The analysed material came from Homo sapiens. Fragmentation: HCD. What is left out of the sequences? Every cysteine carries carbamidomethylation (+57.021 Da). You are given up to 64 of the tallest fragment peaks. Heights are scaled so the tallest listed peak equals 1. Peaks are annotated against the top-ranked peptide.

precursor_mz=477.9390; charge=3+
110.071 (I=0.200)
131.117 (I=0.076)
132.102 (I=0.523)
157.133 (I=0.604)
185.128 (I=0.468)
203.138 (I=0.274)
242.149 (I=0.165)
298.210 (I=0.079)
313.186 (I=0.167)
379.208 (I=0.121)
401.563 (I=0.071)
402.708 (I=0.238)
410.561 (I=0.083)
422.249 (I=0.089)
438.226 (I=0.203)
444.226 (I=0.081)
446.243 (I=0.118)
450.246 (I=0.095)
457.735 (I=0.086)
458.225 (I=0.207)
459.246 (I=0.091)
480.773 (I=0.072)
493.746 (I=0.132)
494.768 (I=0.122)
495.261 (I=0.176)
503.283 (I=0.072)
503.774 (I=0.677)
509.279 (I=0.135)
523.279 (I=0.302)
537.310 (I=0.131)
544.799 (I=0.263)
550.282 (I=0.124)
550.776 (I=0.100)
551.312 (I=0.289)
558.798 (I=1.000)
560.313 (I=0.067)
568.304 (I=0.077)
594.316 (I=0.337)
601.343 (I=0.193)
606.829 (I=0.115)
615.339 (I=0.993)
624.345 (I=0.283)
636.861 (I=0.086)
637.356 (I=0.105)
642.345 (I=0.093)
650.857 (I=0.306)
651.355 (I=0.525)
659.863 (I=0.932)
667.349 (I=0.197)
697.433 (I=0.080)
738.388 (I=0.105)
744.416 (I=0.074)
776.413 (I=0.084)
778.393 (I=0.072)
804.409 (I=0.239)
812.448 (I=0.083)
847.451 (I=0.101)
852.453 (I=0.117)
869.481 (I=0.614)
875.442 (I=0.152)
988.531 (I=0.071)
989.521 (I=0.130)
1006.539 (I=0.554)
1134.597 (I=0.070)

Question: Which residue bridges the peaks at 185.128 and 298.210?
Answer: A residue mass of 113.084, that of leucine or isoleucine (L/I), matches the observed gap of 113.082.

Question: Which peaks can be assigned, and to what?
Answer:
132.10: y1 +L
203.14: y2 +A
697.43: y6
869.48: y8 +GD
1006.54: y9 +H
503.77: y9++
1134.60: y10 +Q
624.35: y11++ +L
659.86: y12++ +A
185.13: b2 +IA
298.21: b3 +L
446.24: b8++
988.53: b9 +P
494.77: b9++
551.31: b10++ +L
615.34: b11++ +Q
650.86: b12++ +A
313.19: y3-H2O
852.45: y8-NH3
989.52: y9-NH3
495.26: y9-NH3++
558.80: y10-H2O++
651.36: y12-NH3++
606.83: b11-NH3++
642.35: b12-NH3++
157.13: a2
242.15: int. LQ
379.21: int. LQH
450.25: int. ALQH
110.07: imm(H)

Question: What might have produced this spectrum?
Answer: IALQHGDRPLQAL
Est. probability: 99%
Competing matches: none

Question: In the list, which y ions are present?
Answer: y1, y2, y6, y8, y9, y10, y11 and y12.